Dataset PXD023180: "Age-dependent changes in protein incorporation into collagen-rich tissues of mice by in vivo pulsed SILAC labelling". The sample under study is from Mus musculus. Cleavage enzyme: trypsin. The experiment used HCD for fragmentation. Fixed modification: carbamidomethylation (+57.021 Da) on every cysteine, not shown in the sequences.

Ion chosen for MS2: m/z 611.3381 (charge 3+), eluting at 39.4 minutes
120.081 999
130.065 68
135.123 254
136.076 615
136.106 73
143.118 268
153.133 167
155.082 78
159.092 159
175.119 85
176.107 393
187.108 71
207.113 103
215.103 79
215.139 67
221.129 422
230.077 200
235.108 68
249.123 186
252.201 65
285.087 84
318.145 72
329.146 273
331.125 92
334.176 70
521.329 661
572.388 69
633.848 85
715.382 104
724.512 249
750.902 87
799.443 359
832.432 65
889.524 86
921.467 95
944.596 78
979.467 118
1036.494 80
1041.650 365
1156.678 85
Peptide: FTNDVVDPGYPK[+6.0201]QIVK[+6.0201] (confidence 0.90)
Formula: C72[13C]12H130N20O25
Monoisotopic mass: 1830.9919 Da
Precursor error: +0.3 ppm
Intensity explained: 68%
Backbone bonds with an ion: 7 of 15
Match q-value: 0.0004
Taxon: Mus musculus
Precursor neutral mass: 1830.992 Da
Fragment matches:
* 153.13 = y1
* 252.20 = y2
* 724.51 = y6
* 944.60 = y8
* 1041.65 = y9
* 521.33 = y9^2+
* 1156.68 = y10
* 249.12 = b2
* 135.12 = y1-H2O
* 136.11 = y1-NH3
* 221.13 = a2
* 155.08 = PG internal
* 187.11 = DV-CO internal
* 215.10 = DV internal
* 230.08 = ND internal
* 318.15 = PGY internal
* 329.15 = NDV internal
* 331.13 = TND internal
* 572.39 = PK[+6.0201]QIV internal
* 120.08 = immonium F
* 136.08 = immonium Y